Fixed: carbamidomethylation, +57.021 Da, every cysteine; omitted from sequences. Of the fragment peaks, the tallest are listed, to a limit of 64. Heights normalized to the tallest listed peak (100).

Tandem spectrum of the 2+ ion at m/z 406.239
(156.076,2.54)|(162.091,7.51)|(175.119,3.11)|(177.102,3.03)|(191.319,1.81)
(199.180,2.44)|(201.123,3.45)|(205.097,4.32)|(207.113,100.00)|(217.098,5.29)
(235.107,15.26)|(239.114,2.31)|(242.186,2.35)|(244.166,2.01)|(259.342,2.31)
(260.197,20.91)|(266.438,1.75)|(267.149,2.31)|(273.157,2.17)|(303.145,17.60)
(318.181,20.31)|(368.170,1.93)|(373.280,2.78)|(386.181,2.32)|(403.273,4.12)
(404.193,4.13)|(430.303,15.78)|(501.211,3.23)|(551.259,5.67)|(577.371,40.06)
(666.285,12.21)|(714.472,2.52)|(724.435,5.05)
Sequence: SFFGILK
Probability: 99%
Mods: none | Elemental formula: C41H62N8O9 | Bond coverage: 5 of 6 | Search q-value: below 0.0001 | Protein match: NAD kinase (nadK, O67055) | Protein positions: 262-268 | Order taken from the database: L6-K7
Ion assignments: 177.102: internal-FG-CO; 205.097: internal-FG; 207.113: a2; 217.098: b2-H2O; 235.107: b2; 242.186: y2-H2O; 260.197: y2; 318.181: internal-FGI; 373.280: y3; 430.303: y4; 577.371: y5; 724.435: y6

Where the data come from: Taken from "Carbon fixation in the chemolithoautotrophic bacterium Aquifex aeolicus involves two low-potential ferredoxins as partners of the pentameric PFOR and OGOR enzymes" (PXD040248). The sample was taken from Aquifex aeolicus. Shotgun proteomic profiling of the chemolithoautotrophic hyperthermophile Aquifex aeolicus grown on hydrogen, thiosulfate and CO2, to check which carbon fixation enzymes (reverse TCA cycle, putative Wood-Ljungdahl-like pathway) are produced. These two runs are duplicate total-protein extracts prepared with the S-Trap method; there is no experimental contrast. The sample: strain: VF5; material: cells; medium: SME mineral medium with thiosulfate under H2/CO2; time: late exponential phase; extract: total protein extract (5% SDS), S-Trap digestion. The proteins had been digested by trypsin. Fragmentation by HCD; spectra measured on Q Exactive.